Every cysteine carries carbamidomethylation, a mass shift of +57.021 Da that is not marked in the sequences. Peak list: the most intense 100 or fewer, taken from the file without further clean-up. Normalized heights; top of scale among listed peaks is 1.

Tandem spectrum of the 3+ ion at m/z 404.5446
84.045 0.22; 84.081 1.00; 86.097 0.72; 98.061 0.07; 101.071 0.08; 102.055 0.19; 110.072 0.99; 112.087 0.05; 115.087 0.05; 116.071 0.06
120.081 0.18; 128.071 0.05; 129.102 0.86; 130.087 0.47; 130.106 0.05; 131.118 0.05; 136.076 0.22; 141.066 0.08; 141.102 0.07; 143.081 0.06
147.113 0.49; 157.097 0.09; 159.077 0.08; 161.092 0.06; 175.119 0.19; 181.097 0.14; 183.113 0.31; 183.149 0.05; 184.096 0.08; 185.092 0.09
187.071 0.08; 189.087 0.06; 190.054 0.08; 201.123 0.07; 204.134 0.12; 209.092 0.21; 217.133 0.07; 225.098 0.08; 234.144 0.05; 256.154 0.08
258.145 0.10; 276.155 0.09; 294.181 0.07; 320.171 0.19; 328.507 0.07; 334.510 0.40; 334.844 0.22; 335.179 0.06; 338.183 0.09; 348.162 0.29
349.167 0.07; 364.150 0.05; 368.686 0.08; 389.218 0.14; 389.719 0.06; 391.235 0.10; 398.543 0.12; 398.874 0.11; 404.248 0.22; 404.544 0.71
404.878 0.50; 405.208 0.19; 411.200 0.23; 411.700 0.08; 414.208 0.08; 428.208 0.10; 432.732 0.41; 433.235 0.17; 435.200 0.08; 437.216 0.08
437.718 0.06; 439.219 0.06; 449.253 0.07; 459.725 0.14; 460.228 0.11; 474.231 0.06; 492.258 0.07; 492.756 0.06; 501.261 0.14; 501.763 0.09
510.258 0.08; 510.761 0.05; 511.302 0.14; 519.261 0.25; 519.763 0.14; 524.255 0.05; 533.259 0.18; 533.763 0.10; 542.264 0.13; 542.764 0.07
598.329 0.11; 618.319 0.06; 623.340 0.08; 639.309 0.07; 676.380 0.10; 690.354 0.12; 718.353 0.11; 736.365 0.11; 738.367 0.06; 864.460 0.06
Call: (pyro)-QVHSTERPFK (prob. 0.99)
Elemental formula: C54H82N16O16
Calculated mass: 1210.6095 Da
Intensity explained: 63%
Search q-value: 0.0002
Taxon: Homo sapiens
Observed mass: 1210.612 Da
Annotation: 84.081 K-NH3 immonium, 110.072 H immonium, 129.102 y1-H2O, 404.544 p 3+, 404.878 p 3+ isotope, 147.113 y1, 130.087 y1-NH3, 432.732 y7 2+, 334.510 y8 3+, 183.113 a2, 348.162 b3, 411.200 b7 2+, 334.844 y8 3+ isotope, 84.045 a1, 320.171 a3, 102.055 E immonium, 120.081 F immonium, 533.259 b9 2+, 433.235 y7 2+ isotope, 389.218 y6 2+, 459.725 b8 2+, 501.261 y8 2+, 398.543 p-H2O 3+, 398.874 p-H2O 3+ isotope, 460.228 b8 2+ isotope, 533.763 b9 2+ isotope, 391.235 y3, 676.380 y5, 501.763 y8 2+ isotope, 411.700 b7 2+ isotope, 435.200 b4, 101.071 Q immonium, 492.258 y8-H2O 2+, 349.167 b3 isotope, 294.181 y2, 335.179 y8 3+ 2nd isotope, 474.231 internal-STER, 389.719 y6 2+ isotope, 492.756 y8-H2O 2+ isotope, 864.460 y7, 130.106 y1-H2O isotope, 524.255 b9-H2O 2+, 112.087 R-NH3 immonium

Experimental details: The sample comes from Homo sapiens. The sample: treatment: bait: biotinylated LINC00955 RNA probe. The proteins had been digested by trypsin. Note that the data were acquired on Q Exactive HF with HCD fragmentation.